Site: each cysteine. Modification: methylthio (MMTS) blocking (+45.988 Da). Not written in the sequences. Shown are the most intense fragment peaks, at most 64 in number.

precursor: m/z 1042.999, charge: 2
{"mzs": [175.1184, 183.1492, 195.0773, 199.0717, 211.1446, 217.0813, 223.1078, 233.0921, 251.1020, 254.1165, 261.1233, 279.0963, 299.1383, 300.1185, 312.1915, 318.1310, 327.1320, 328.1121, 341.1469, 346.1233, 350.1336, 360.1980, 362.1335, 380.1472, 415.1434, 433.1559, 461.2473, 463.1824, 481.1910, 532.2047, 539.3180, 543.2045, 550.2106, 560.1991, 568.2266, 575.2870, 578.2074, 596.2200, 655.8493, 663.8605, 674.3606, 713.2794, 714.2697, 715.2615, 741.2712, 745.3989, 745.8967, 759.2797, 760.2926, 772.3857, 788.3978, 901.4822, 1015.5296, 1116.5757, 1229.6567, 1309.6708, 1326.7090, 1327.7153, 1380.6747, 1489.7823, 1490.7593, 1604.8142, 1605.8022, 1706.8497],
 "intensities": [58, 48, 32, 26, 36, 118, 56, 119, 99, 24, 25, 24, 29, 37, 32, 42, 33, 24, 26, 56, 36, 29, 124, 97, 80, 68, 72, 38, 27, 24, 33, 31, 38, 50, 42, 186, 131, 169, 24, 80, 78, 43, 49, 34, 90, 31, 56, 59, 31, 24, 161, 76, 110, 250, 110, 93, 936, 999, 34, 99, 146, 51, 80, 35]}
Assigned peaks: 175.12 is y_1, 183.15 is internal PI-CO, 199.07 is internal SE-H2O, 211.14 is internal PI, 217.08 is internal SE, 223.11 is a_2, 233.09 is b_2-H2O, 251.10 is b_2, 261.12 is internal YP, 279.10 is internal DY, 300.12 is internal SET-H2O, 312.19 is internal PIT, 318.13 is internal SET, 328.11 is internal ETD-H2O, 346.12 is internal ETD, 360.20 is y_3, 362.13 is b_3-H2O, 380.15 is b_3, 433.16 is internal SETD, 461.25 is y_4, 463.18 is b_4-H2O, 481.19 is b_4, 539.32 is internal PITNL, 568.23 is a_5, 575.29 is y_5, 578.21 is b_5-H2O, 596.22 is b_5, 663.86 is y_12^2, 674.36 is y_6, 741.27 is b_6-H2O, 745.40 is y_13^2, 745.90 is y_13^2+i, 759.28 is b_6, 788.40 is y_7, 901.48 is y_8, 1015.53 is y_9, 1116.58 is y_10, 1229.66 is y_11, 1309.67 is y_12-NH3, 1326.71 is y_12, 1327.72 is y_12+i, 1489.78 is y_13, 1604.81 is y_14
Proposed peptide: YSETDYPITNLNVNTNAR
Confidence: 99%
Competing matches: none
Calculated monoisotopic mass: 2083.9811 Da
Share of listed intensity explained: 85%
Bond coverage: 15 of 17
Protein match: Basement membrane-specific heparan sulfate proteoglycan core protein (LOC103509453, A0A3Q0ITJ2)
Protein positions: 689-706
Taxon: Diaphorina citri

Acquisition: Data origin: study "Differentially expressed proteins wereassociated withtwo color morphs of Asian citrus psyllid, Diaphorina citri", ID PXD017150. Taxonomy: Diaphorina citri. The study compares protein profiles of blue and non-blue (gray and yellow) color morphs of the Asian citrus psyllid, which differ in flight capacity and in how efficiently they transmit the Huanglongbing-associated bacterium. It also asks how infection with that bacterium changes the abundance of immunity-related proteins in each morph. The enzyme used for digestion was trypsin. Spectra from Q Exactive.